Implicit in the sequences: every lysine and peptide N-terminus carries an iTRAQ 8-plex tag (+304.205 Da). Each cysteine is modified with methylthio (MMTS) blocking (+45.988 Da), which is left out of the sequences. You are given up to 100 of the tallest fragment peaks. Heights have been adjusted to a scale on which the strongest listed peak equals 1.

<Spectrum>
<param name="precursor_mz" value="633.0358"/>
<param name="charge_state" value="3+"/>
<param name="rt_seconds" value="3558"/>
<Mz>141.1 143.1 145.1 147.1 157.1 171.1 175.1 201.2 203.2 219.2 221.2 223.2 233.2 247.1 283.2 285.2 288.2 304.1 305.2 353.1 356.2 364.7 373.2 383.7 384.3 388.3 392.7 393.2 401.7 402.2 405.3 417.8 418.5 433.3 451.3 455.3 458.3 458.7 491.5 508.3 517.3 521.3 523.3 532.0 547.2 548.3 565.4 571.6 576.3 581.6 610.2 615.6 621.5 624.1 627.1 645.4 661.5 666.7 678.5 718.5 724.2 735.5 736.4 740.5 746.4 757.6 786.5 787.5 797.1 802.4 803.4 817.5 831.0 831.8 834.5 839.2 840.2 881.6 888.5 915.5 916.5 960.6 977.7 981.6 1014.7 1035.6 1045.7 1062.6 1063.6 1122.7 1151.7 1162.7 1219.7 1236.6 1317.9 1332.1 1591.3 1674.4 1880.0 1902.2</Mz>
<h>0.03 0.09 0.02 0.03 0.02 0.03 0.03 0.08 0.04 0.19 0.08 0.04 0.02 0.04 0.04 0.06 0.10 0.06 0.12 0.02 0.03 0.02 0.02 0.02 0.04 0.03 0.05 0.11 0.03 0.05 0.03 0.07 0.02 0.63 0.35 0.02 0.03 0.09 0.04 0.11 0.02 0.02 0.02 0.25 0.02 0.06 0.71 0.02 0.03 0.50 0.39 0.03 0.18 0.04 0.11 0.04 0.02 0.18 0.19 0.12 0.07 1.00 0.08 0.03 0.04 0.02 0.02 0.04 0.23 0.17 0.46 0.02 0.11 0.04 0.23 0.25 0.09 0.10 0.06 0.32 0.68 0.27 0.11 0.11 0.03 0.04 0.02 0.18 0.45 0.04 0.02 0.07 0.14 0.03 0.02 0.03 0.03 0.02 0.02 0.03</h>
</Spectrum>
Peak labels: 451.3 y1 +K, 565.4 y2 +N, 283.2 y2++, 678.5 y3 +L, 735.5 y4 +G, 834.5 y5 +V, 417.8 y5++, 981.6 y6 +F, 491.5 y6++, 1151.7 y8 +GL, 576.3 y8++, 433.3 b1 +Q, 645.4 b3 +PN[Deamidated], 746.4 b4 +T, 803.4 b5 +G, 916.5 b6 +L, 458.7 b6++, 1063.6 b7 +F, 1162.7 b8 +V, 581.6 b8++, 1219.7 b9 +G, 610.2 b9++, 666.7 b10++ +L, 718.5 y4-NH3, 817.5 y5-NH3, 405.3 a1, 736.4 y4 M+1
Plausible peptides:
1. QPN[Deamidated]TGLFVGLNK, very likely, 95%
Formula: C72[13C]14H141N21[15N]2O24 | Precursor error: -3.9 ppm | Neutral mass: 1896.086 Da

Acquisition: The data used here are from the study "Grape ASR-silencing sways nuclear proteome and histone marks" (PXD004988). This one is from Vitis vinifera. Conditions of this sample: strain: 41B embryogenic cell line; material: nuclei of embryogenic suspension cells; medium: half-strength MS medium with glycerol, maltose and naphthoxyacetic acid; extract: NaCl fraction (nucleosolic proteins); itraq mix: wild type (4 channels) and VvMSA-RNAi (4 channels). Digestion was done with trypsin. The spectra were recorded on LTQ Orbitrap Velos. Fragments were measured at unit resolution, so match them within 0.5 m/z.